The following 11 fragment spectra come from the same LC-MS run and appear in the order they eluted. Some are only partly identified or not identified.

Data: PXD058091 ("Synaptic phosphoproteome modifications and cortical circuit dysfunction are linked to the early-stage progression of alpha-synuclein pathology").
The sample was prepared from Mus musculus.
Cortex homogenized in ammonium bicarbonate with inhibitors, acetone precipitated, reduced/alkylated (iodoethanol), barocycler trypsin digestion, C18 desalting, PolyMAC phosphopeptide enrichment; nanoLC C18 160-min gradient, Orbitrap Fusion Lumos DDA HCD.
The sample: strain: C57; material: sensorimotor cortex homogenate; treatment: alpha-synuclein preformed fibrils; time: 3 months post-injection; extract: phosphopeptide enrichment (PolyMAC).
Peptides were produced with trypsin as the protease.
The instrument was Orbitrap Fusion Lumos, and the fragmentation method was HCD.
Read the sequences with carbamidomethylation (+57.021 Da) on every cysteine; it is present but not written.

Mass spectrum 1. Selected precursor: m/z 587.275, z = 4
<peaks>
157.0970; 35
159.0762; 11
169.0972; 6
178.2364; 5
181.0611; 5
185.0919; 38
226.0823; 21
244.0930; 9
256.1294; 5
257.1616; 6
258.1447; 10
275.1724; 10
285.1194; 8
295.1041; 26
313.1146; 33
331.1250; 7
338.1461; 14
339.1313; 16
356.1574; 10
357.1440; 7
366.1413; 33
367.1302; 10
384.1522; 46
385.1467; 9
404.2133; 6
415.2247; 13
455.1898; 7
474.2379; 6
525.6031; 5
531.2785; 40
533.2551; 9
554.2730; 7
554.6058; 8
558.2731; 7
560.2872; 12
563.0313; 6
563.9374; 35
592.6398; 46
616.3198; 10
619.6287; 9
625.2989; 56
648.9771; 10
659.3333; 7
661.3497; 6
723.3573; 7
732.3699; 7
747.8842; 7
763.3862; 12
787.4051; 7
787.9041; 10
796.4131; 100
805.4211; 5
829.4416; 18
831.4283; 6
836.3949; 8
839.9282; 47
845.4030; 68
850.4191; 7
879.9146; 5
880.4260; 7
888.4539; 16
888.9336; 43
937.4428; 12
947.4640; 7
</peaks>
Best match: ENSAAPSPGRPQSAS(+79.97)PAKEEQK
Estimated probability: 65%
Also possible: ENSAAPSPGRPQS(+79.97)ASPAKEEQK [30%]
The doubt is over which residue is modified.
Matched peaks (top candidate): y2 275.1724, y3 404.2133, y4 533.2551, y5 661.3497, y7 829.4416, y7²⁺ 415.2247, y15²⁺ 845.4030, y15³⁺ 563.9374, y17²⁺ 937.4428, y17³⁺ 625.2989, y18³⁺ 648.9771, b2 244.0930, b3 331.1250, y2-H2O 257.1616, y2-NH3 258.1447, y14-H3PO4²⁺ 747.8842, y15-H3PO4²⁺ 796.4131, y15-H2O²⁺ 836.3949, y16-H3PO4²⁺ 839.9282, y16-H2O²⁺ 879.9146, y17-H3PO4²⁺ 888.4539, b2-H2O 226.0823, b3-H2O 313.1146, b4-H2O 384.1522, b5-H2O 455.1898, int PS-CO 157.0970, int SA 159.0762, int AP 169.0972, int PS 185.0919, int APS 256.1294

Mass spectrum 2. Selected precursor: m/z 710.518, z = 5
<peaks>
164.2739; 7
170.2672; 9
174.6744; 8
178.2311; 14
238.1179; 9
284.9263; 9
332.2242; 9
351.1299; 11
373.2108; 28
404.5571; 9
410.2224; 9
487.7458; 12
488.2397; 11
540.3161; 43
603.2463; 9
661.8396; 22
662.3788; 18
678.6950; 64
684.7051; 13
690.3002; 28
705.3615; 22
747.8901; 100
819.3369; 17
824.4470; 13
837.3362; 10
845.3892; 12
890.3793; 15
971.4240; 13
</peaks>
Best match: KPQKPVKEEQSGPVDEKGNDS(+79.97)DGEAESDDPEK
Estimated probability: 50%
Also possible: KPQKPVKEEQS(+79.97)GPVDEKGNDSDGEAESDDPEK [10%]
The doubt is over which residue is modified.
Matched peaks (top candidate): y3 373.2108, y4 488.2397, y6 690.3002, y7 819.3369, y8 890.3793, b15²⁺ 824.4470

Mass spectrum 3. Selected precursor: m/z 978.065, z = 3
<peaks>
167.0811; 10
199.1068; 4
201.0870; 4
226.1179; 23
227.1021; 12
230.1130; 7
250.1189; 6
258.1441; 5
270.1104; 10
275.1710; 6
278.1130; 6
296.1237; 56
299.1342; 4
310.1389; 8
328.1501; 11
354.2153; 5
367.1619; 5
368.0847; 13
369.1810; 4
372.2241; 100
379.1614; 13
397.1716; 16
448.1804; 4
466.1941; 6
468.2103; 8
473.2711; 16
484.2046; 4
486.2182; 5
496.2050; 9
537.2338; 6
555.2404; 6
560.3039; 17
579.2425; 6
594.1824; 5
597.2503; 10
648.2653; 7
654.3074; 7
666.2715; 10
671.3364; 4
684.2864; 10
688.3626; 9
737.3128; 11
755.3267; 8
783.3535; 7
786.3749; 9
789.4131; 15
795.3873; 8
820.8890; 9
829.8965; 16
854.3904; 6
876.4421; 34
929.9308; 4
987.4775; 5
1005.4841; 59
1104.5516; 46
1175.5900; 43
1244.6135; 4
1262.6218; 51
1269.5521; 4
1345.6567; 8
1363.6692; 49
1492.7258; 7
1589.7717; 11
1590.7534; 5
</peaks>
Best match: EPESGPGSGDEAGGLPQGHS(+79.97)GT(+79.97)LMMAFR
Estimated probability: 40%
Also possible: EPES(+79.97)GPGSGDEAGGLPQGHS(+79.97)GTLMMAFR [5%]
The doubt is over which residue is modified.
Matched peaks (top candidate): y5²⁺ 328.1501, b2 227.1021, b6 597.2503, y7-H2O²⁺ 466.1941, y11-H3PO4 1269.5521, b6-H2O 579.2425, a2 199.1068

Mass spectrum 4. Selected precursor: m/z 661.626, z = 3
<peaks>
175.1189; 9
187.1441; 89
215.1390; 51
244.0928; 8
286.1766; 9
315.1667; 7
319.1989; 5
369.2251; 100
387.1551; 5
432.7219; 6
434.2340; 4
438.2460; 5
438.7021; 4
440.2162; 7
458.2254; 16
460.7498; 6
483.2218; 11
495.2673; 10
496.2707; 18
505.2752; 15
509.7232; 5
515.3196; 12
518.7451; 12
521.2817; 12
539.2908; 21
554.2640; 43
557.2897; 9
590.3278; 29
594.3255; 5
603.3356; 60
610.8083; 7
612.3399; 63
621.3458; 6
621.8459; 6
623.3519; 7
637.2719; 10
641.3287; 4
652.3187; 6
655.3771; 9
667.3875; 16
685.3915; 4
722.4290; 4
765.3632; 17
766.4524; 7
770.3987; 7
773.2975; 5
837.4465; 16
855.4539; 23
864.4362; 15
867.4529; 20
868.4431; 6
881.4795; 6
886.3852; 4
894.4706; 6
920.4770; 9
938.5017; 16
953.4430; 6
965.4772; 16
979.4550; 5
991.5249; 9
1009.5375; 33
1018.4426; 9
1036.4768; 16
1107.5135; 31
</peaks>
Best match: KSHSS(+79.97)PSLNPDAS(+79.97)PVTAK
Estimated probability: 55%
Also possible: KSHS(+79.97)SPSLNPDAS(+79.97)PVTAK [15%]; KS(+79.97)HSSPSLNPDAS(+79.97)PVTAK [15%]; KSHSSPS(+79.97)LNPDAS(+79.97)PVTAK [5%]
The doubt is over which residue is modified.
Matched peaks (top candidate): y3 319.1989, y5 515.3196, y9²⁺ 483.2218, b9 1018.4426, b9²⁺ 509.7232, y7-H3PO4 655.3771, y9-H3PO4 867.4529, y9-H3PO4²⁺ 434.2340, b7-H2O 773.2975, b7-H2O²⁺ 387.1551, b8-H2O 886.3852

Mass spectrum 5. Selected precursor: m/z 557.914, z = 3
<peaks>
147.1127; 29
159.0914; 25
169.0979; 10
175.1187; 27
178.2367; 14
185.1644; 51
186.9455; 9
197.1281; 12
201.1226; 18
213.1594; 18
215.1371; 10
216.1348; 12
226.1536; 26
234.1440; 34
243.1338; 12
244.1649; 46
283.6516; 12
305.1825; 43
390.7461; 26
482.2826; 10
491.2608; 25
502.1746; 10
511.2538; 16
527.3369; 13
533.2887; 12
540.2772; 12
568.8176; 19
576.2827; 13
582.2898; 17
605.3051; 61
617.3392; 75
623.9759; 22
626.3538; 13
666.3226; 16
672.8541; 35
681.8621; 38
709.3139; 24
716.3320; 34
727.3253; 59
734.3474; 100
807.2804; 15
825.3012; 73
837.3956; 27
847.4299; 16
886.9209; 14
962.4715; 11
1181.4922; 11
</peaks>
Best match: KPS(+79.97)SETDIENWASK
Estimated probability: 55%
Also possible: KPSS(+79.97)ETDIENWASK [40%]
The doubt is over which residue is modified.
Matched peaks (top candidate): y1 147.1127, y2 234.1440, y3 305.1825, y4 491.2608, y5 605.3051, y6 734.3474, y7 847.4299, y8 962.4715, b2 226.1536, b7 825.3012, y2-H2O 216.1348, y6-H2O 716.3320, b5-H3PO4 511.2538, b7-H3PO4 727.3253, b7-H2O 807.2804, int IE-CO 215.1371, int IE 243.1338, imm. W 159.0914

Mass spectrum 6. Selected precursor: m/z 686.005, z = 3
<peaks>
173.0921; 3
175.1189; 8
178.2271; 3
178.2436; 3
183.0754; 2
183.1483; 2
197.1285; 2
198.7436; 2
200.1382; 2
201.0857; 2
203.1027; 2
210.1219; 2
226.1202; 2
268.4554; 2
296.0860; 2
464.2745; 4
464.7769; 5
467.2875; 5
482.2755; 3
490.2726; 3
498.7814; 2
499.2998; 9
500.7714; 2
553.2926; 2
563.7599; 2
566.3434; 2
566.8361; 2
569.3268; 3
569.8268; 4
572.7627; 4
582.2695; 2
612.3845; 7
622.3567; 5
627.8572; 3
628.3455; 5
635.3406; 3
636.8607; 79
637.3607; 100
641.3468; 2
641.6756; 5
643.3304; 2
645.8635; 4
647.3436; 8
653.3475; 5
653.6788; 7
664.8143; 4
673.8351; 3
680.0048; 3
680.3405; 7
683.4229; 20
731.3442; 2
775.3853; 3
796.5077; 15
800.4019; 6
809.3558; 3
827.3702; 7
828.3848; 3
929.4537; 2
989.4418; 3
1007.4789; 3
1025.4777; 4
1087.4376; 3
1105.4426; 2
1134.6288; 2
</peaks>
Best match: EAAENRSS(+79.97)PTHLALPNIR
Estimated probability: 75%
Also possible: EAAENRS(+79.97)SPTHLALPNIR [15%]
The doubt is over which residue is modified.
Matched peaks (top candidate): y1 175.1189, y4 499.2998, y5 612.3845, y6 683.4229, y7 796.5077, y8²⁺ 467.2875, y10²⁺ 566.3434, b2 201.0857, y4-NH3 482.2755, b2-H2O 183.0754, b8-H3PO4 827.3702, b10-H3PO4 1025.4777, b10-H2O 1105.4426, b13-H3PO4²⁺ 673.8351, a2 173.0921, prec-H3PO4³⁺ 653.3475, prec-H2O³⁺ 680.0048, prec-H3PO4³⁺+i 653.6788

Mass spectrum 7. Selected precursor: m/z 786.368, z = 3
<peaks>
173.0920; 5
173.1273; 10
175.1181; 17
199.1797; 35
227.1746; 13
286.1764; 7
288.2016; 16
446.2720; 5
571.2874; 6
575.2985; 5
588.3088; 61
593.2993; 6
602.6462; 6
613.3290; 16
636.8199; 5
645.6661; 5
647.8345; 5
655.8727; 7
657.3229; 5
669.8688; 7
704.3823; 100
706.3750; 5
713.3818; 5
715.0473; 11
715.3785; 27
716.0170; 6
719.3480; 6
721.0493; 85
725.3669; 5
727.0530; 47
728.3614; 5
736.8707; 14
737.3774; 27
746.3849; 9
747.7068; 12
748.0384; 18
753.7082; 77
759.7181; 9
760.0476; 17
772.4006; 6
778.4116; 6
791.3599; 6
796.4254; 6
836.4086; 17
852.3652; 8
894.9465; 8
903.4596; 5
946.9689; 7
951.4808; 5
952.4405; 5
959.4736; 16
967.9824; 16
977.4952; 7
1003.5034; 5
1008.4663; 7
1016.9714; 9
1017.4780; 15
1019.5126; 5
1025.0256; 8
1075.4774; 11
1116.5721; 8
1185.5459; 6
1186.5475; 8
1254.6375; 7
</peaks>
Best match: LLEGEEERLRLS(+79.97)PS(+79.97)PTSQR
Estimated probability: 90%
Modified residues: phosphorylation on S12 and phosphorylation on S14 | Calculated mass: 2356.0825 Da | Matched intensity: 41% | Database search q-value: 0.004 | Stretches of unproven order: E3-R10, P13-S14, P15-Q18
Matched peaks: y1 175.1181, y5 588.3088, y7 852.3652, b2 227.1746, b10²⁺ 613.3290, b11²⁺ 669.8688, y5-NH3 571.2874, y6-H3PO4 657.3229, y17-H3PO4²⁺ 1016.9714, b12-H3PO4²⁺ 704.3823, b14-H3PO4²⁺ 836.4086, a2 199.1797, prec-H3PO4³⁺ 753.7082, y17-H3PO4²⁺+i 1017.4780

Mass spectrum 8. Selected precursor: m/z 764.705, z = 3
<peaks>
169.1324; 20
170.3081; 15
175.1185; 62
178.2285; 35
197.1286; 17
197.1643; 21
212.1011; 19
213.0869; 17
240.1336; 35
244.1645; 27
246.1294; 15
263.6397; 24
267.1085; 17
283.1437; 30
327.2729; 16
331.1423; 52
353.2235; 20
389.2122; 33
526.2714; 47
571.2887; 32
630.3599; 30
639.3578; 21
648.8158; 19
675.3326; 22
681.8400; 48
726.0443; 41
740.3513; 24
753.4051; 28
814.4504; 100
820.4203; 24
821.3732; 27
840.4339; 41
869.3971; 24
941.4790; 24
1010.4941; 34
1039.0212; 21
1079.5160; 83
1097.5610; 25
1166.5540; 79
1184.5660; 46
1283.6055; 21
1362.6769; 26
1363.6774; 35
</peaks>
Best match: GLCLEKLPVSSS(+79.97)TSNLHVDR
Estimated probability: 70%
Also possible: GLCLEKLPVSS(+79.97)STSNLHVDR [15%]; GLCLEKLPVS(+79.97)SSTSNLHVDR [10%]
The doubt is over which residue is modified.
Matched peaks (top candidate): y1 175.1185, y3 389.2122, y4 526.2714, y4²⁺ 263.6397, y5 639.3578, y6 753.4051, y7 840.4339, y8 941.4790, b3 331.1423, b7 814.4504, y9-H3PO4 1010.4941, y11-H3PO4 1184.5660

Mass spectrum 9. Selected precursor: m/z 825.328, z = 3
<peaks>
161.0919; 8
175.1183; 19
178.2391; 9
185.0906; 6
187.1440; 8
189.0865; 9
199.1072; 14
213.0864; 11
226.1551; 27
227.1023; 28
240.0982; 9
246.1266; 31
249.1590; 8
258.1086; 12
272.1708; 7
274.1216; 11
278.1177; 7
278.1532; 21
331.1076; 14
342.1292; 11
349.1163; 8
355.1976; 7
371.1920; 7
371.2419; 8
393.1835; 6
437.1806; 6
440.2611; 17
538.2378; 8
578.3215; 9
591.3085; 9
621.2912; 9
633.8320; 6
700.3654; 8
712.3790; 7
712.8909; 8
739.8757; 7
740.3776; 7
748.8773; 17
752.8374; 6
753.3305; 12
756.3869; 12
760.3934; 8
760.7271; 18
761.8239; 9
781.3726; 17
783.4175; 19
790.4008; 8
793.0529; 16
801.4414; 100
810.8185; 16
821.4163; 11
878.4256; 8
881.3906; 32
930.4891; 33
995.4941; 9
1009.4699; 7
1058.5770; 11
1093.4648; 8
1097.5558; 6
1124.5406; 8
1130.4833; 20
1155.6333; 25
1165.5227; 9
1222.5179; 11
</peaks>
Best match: TSCLYNDPEMS(+79.97)SMEKDIDMK
Estimated probability: 50%
Also possible: TSCLYNDPEMSS(+79.97)MEKDIDMK [40%]
The doubt is over which residue is modified.
Matched peaks (top candidate): y2 278.1532, y3 393.1835, y5 621.2912, y7 878.4256, y8 1009.4699, y13²⁺ 810.8185, b2 189.0865, b3 349.1163, y10-H3PO4 1165.5227, y13-H3PO4²⁺ 761.8239, b3-H2O 331.1076, a2 161.0919

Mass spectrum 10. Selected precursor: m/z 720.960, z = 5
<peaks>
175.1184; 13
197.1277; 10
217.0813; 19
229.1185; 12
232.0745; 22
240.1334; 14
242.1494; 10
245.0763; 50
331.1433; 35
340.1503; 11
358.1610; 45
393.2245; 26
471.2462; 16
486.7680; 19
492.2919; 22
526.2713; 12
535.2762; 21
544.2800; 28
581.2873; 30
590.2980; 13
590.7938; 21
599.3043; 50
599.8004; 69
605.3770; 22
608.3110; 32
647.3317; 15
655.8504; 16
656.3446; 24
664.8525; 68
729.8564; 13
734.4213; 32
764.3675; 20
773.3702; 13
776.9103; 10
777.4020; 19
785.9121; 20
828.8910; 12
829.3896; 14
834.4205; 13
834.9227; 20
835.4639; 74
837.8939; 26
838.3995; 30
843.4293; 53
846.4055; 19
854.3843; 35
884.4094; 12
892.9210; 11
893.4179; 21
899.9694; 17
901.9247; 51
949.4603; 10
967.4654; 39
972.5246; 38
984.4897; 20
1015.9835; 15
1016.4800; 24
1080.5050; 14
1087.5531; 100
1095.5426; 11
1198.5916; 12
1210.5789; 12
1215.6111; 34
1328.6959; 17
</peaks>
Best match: ACVIHGTDLKDFTSEQIDEILQNHTEIVFAR picked at isotope +1
Estimated probability: 90%
Modified residues: only the fixed ones | Calculated mass: 3598.7726 Da | Matched intensity: 65% | Stretches of unproven order: A1-C2, I4-H5, G6-D8, K10-D11, F12-T13, I17-D18, I20-N23, F29-A30
Matched peaks: y1 175.1184, y3 393.2245, y4 492.2919, y5 605.3770, y6 734.4213, y7 835.4639, y8 972.5246, y8²⁺ 486.7680, b2 232.0745, b3 331.1433, b5 581.2873, b8 854.3843, b9 967.4654, b11 1210.5789, b13²⁺ 729.8564, b14²⁺ 773.3702, b15²⁺ 837.8939, b16²⁺ 901.9247, b18²⁺ 1015.9835, b19²⁺ 1080.5050, y9-NH3²⁺ 535.2762, y10-NH3²⁺ 599.3043, y11-NH3²⁺ 655.8504, y13-NH3²⁺ 776.9103, y14-NH3²⁺ 834.4205, b9-H2O 949.4603, b14-H2O²⁺ 764.3675, b15-H2O²⁺ 828.8910, b15-NH3²⁺ 829.3896, b16-H2O²⁺ 892.9210, b16-NH3²⁺ 893.4179, int TD 217.0813, int DL 229.1185, int QI 242.1494, int DE 245.0763, int IDE-H2O 340.1503, int IDE 358.1610, int IDEI 471.2462, y10-NH3²⁺+i 599.8004, y14-NH3²⁺+i 834.9227, b15²⁺+i 838.3995, b18²⁺+i 1016.4800

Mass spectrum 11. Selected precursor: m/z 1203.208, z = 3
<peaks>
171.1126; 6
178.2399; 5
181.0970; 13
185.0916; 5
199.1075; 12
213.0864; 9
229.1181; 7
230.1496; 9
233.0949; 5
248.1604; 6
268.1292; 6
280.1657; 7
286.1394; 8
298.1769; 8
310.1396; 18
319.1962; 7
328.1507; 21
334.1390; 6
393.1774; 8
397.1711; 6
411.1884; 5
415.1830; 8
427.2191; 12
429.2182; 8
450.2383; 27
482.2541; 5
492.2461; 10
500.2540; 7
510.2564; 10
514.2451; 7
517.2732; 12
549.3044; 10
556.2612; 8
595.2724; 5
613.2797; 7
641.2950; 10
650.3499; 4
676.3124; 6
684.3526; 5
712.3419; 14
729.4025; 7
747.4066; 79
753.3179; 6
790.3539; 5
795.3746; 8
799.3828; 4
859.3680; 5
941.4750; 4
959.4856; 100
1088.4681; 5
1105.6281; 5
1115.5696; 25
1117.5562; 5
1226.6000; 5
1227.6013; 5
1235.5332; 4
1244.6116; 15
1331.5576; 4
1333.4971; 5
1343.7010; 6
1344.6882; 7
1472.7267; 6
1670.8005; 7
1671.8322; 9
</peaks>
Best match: EMTKWNS(+79.97)NDFIDAFASPTEVEGVPDPTVMATK
Estimated probability: 70%
Also possible: EMTKWNSNDFIDAFAS(+79.97)PTEVEGVPDPTVMATK [25%]
The doubt is over which residue is modified.
Matched peaks (top candidate): y2 248.1604, y3 319.1962, y4 450.2383, y5 549.3044, y6 650.3499, y7 747.4066, y9 959.4856, y11 1115.5696, y12 1244.6116, y13 1343.7010, y14 1472.7267, b5 676.3124, b6 790.3539, b10 1333.4971, y2-H2O 230.1496, y7-H2O 729.4025, y9-H2O 941.4750, y12-H2O 1226.6000, y12-NH3 1227.6013, b7-H3PO4 859.3680, a2 233.0949, a3 334.1390, int PT-CO 171.1126, int PT-H2O 181.0970, int SP 185.0916, int PT 199.1075, int PD 213.0864, int ID 229.1181, int SPT-H2O 268.1292, int PTV-H2O 280.1657, int SPT 286.1394, int PTV 298.1769, int PDP 310.1396, int PTE 328.1507, int PDPT 411.1884, int SPTE 415.1830, int PTEV 427.2191, int PTVM 429.2182, int PTVMA 500.2540, int PDPTV 510.2564, int PTEVE 556.2612, int PTEVEG 613.2797, int PDPTVM 641.2950